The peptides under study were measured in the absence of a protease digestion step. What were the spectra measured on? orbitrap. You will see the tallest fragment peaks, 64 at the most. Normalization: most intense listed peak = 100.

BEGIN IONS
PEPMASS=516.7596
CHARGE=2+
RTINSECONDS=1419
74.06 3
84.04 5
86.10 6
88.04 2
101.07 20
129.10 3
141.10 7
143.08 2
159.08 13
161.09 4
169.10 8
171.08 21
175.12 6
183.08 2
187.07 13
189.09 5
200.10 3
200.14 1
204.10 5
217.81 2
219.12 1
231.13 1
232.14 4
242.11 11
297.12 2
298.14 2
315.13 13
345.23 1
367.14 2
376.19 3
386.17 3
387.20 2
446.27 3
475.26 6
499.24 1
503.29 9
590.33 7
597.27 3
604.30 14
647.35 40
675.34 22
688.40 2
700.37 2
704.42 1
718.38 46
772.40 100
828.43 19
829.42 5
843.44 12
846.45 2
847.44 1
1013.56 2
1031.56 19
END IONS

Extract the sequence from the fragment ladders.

The precursor sits at m/z 516.7596 with charge 2+, so the neutral mass is 1031.505 Da.

y ladder (C-terminus first), start = water + proton (19.018):
y1 175.12: +156.10 = R
y2 232.14: +57.02 = G
y3 345.23: +113.09 = L/I
y4 446.27: +101.04 = T
y5 503.29: +57.02 = G
y6 590.33: +87.04 = S
y7 647.35: +57.02 = G
y8 718.38: +71.03 = A
y9 846.45: +128.07 = Q
Going from the last y ion to the whole peptide (MH+): 186.06 = tentatively W, or A + D, or E + G, order unknown

The b-ion series, read from the N-terminus, with a start of 1.007 (one proton):
b 187.07: +186.06 = tentatively W, or A + D, or E + G, order unknown
b 315.13: +128.06 = Q
b 386.17: +71.04 = A

These singly charged ions give only part of the sequence: <gap 186.06>QAGSGTLGR. Any L could be I.

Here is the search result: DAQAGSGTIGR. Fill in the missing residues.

186.06 = DA (calculated 186.064)
The peptide's calculated mass is 1031.500 Da.

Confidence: very strong, 99%
Annotation:
  175.12 y(1)
  232.14 y(2)
  345.23 y(3)
  446.27 y(4)
  503.29 y(5)
  590.33 y(6)
  647.35 y(7)
  718.38 y(8)
  846.45 y(9)
  187.07 b(2)
  315.13 b(3)
  386.17 b(4)
  700.37 y(8)-H2O
  828.43 y(9)-H2O
  829.42 y(9)-NH3
  297.12 b(3)-H2O
  88.04 a(1)
  159.08 a(2)
  74.06 T immonium
  84.04 Q-NH3 immonium
  86.10 L/I immonium
  101.07 Q immonium